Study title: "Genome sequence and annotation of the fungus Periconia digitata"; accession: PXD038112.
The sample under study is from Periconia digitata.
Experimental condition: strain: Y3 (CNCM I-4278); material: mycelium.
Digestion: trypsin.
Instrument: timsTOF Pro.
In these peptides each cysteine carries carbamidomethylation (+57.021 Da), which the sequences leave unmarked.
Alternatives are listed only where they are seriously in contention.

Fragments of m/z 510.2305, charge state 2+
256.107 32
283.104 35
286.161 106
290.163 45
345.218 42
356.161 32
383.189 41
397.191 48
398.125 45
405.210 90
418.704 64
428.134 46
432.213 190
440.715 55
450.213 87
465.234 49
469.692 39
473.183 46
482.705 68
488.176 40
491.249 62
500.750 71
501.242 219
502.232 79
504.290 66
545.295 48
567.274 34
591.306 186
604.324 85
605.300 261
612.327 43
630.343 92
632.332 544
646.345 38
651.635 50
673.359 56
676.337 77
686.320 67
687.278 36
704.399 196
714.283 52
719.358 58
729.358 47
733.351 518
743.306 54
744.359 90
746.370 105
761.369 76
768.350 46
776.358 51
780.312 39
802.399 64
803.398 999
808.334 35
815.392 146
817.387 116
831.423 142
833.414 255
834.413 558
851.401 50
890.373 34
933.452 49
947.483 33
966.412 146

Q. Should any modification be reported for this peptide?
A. None.

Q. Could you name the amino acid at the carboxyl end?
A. Arginine (R).

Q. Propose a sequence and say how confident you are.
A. SEGNSIDAAR
Confidence in the match: 90%

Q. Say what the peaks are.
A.
- 432.213: y4
- 545.295: y5
- 632.332: y6
- 746.370: y7
- 803.398: y8
- 729.358: y7-NH3
- 501.242: prec-H2O++

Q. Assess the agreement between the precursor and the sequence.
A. Calculated m/z 510.2413 implies an error of -21.1 ppm.

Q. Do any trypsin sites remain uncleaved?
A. It has none.

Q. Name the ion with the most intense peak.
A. Assignment for m/z 803.398: y8, i.e. the last 8 residues (GNSIDAAR), charge 1+.

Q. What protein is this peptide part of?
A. Uncharacterized protein (PDIGIT_LOCUS9359, A0A9W4UHV2), residues 29 to 38.